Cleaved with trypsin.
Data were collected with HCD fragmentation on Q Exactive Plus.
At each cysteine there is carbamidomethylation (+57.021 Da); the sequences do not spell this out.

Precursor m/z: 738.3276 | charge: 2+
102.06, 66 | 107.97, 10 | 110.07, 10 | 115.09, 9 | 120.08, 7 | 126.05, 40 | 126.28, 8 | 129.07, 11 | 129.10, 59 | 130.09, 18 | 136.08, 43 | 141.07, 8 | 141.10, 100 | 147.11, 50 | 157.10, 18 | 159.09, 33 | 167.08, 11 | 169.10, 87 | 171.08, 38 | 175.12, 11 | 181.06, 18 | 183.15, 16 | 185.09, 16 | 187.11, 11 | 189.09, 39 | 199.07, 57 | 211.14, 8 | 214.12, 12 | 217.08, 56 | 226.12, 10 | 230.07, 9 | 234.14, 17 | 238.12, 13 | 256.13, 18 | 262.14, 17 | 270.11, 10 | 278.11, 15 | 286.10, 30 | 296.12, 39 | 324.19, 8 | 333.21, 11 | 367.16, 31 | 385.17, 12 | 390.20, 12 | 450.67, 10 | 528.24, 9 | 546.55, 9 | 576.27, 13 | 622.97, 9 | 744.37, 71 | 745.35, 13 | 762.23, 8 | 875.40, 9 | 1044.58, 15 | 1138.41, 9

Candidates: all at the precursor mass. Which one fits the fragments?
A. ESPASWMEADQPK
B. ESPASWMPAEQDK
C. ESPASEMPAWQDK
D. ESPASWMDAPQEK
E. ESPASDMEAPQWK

It's C: ESPASEMPAWQDK. b and y ions with a match: 3 for A, 5 for B, 8 for C, 3 for D and 3 for E.

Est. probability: 99%
Explained peaks:
a(1) 102.06
y(1)-H2O 129.10
y(1)-NH3 130.09
int PA-CO 141.10
y(1) 147.11
int SP-CO 157.10
immonium W 159.09
int SP-H2O 167.08
int PA 169.10
int SP 185.09
a(2) 189.09
b(2)-H2O 199.07
b(2) 217.08
int SPA-H2O 238.12
int SPA 256.13
y(2) 262.14
b(3)-H2O 296.12
b(4)-H2O 367.16
b(4) 385.17
y(3) 390.20
y(4) 576.27
y(6) 744.37
y(7) 875.40